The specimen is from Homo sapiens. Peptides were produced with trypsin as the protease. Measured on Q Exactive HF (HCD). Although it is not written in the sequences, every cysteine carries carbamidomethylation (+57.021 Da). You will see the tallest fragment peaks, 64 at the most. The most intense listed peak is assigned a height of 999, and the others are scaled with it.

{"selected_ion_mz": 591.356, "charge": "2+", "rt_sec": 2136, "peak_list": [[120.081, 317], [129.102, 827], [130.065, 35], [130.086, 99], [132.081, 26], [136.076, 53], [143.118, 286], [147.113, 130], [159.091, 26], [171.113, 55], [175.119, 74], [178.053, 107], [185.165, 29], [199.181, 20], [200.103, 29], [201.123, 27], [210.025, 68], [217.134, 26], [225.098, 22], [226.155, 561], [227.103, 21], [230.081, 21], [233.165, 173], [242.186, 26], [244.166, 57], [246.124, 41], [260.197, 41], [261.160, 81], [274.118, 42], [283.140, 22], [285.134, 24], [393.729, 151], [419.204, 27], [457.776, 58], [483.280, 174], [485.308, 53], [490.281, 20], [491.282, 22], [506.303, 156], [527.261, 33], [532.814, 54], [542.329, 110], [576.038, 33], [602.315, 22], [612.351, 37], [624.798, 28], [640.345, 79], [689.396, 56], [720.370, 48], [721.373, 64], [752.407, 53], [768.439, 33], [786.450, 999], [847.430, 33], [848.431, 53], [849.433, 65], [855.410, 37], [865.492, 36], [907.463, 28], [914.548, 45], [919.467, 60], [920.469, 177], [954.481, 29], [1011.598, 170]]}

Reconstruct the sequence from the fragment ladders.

Neutral precursor mass: 1180.697 Da, from m/z 591.356 at charge 2+.

For the y series, read from the C-terminus and start from water plus a proton (19.018):
y1 147.113: +128.095 = K
y2 260.197: +113.084 = L/I
y4 485.308: +225.111 = possibly P + Q
y5 542.329: +57.021 = G
y6 689.396: +147.067 = F
y7 786.450: +97.054 = P
y8 914.548: +128.098 = K
y9 1011.598: +97.050 = P
Between the last y ion and the whole peptide (MH+): 170.11 = possibly A + V, or G + L/I

That gives [170.11 Da]PKPFG[225.111 Da]LK; these steps do not settle the rest. Leu and Ile weigh the same, so both are written L.

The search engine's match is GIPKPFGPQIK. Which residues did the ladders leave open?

170.11 = GI (calculated 170.106)
225.111 = PQ (calculated 225.111)
Calculated mass 1180.697 Da; observed 1180.697 Da.

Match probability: 99%
Annotation:
120.081 → immonium F
129.102 → y1-H2O
130.086 → y1-NH3
143.118 → a2
147.113 → y1
171.113 → b2
226.155 → PK internal
242.186 → y2-H2O
260.197 → y2
283.140 → GPQ internal
393.729 → y7²⁺
457.776 → y8²⁺
485.308 → y4
506.303 → y9²⁺
527.261 → PFGPQ internal
542.329 → y5
640.345 → PFGPQI internal
689.396 → y6
786.450 → y7
914.548 → y8
1011.598 → y9